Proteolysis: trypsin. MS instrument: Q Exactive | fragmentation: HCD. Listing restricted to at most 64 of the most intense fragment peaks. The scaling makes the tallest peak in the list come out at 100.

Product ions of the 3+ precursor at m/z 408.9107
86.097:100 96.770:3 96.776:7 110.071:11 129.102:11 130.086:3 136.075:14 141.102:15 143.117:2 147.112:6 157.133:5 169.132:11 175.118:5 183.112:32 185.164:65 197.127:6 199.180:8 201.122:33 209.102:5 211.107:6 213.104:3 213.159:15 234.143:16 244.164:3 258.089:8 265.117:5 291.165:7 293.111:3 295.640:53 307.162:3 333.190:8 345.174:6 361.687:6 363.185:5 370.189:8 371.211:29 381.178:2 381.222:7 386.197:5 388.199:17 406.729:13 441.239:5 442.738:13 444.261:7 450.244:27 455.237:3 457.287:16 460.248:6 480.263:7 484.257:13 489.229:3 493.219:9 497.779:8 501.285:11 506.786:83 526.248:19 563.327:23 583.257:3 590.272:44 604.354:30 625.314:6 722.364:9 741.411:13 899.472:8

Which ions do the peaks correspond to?
y1 +K 147.112
y2 +P 244.164
y4 +GR 457.287
y5 +F 604.354
y6 +H 741.411
y6++ 371.211
y7++ +A 406.729
y8 +S 899.472
y8++ 450.244
y9++ +L 506.786
y10++ +I 563.327
b2 +VI 213.159
y1-H2O 129.102
y1-NH3 130.086
y8-H2O++ 441.239
y9-H2O++ 497.779
a2 185.164
int(LS-H2O) 183.112
int(LS) 201.122
int(AH) 209.102
immonium L/I 86.097
immonium H 110.071

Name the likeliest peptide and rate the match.
1. VILSAHFGRPK | very strong, 99%

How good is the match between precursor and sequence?
m/z calculated: 408.9119. Resulting error: -2.9 ppm.

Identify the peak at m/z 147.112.
For m/z 147.112, the assignment is y1: the last residue (K), charge 1+.

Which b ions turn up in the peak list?
b2.